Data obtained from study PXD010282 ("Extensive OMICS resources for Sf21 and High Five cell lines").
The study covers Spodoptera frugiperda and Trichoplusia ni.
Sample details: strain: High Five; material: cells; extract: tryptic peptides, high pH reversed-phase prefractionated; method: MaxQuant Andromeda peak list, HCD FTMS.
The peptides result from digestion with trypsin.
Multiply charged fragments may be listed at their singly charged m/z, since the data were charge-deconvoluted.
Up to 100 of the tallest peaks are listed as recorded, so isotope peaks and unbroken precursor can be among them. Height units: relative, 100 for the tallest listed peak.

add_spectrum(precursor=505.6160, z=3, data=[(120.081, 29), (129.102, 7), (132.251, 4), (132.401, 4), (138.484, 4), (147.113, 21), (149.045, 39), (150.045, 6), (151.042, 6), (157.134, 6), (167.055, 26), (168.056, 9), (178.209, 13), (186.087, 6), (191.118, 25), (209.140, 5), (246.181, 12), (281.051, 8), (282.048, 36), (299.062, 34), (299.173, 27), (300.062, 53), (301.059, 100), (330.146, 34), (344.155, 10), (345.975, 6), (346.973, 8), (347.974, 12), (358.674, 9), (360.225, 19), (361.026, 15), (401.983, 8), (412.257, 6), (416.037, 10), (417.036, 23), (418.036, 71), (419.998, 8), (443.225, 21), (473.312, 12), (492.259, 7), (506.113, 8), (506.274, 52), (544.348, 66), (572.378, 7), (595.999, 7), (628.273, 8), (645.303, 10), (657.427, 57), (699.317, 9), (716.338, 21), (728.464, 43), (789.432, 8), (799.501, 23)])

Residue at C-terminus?
K (lysine).

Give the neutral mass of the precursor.
That works out to 1513.826 Da: (m/z − 1.00728) × 3.

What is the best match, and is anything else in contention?
TQNVMAAAAIANIVK (confidence 99%)

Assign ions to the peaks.
| m/z | ion |
|---|---|
| 147.113 | y1 |
| 246.181 | y2 |
| 473.312 | y4 |
| 544.348 | y5 |
| 657.427 | y6 |
| 728.464 | y7 |
| 799.501 | y8 |
| 344.155 | b3 |
| 443.225 | b4 |
| 645.303 | b6 |
| 716.338 | b7 |
| 129.102 | y1-H2O |
| 628.273 | b6-NH3 |
| 699.317 | b7-NH3 |
| 299.173 | int. IAN |
| 412.257 | int. IANI |

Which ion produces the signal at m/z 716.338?
m/z 716.338 is labelled b7, which refers to the first 7 residues (TQNVMAA), charge 1+.

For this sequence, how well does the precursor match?
The m/z should be 505.6168 in theory, so the error is -1.6 ppm.

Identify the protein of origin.
T-complex protein 1 subunit alpha (LOC118269738, A0A2H1X176, Spodoptera frugiperda), residues 22 to 36 (other genes whose proteins hold it: 1).

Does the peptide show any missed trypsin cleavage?
No missed sites.